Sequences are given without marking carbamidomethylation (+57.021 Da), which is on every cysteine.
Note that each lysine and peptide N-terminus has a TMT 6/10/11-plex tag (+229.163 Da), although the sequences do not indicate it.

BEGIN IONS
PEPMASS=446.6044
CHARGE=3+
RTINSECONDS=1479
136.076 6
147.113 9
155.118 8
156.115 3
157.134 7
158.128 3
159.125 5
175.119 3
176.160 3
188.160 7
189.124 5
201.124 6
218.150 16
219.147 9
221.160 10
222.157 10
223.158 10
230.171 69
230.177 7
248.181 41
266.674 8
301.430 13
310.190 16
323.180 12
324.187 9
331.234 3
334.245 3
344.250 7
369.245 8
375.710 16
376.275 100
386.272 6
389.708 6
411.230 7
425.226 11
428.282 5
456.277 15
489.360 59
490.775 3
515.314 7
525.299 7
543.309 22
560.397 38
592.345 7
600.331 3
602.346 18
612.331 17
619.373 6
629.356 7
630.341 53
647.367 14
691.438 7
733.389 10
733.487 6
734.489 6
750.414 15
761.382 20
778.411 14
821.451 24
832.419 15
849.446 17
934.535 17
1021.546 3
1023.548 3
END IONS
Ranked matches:
* RSSSMALK - 99%
Elemental formula: C51[13C]8H106N14[15N]2O16S | Mass error: +0.8 ppm | Bonds covered: 5 of 7 | Taxon: Mus musculus | Measured neutral mass: 1336.791 Da | Stretches of unproven order: none
Fragment assignments:
376.275	y1
489.360	y2
560.397	y3
691.438	y4
386.272	b1
647.367	b4
324.187	b4²⁺
778.411	b5
389.708	b5²⁺
849.446	b6
425.226	b6²⁺
456.277	b2-NH3
543.309	b3-NH3
629.356	b4-H2O
630.341	b4-NH3
761.382	b5-NH3
832.419	b6-NH3
619.373	a4
750.414	a5
821.451	a6
230.171	cleaved tag

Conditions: The biological source of the sample is Mus musculus. Digestion protease: trypsin. Precursors were fragmented using HCD; instrument: Q Exactive HF.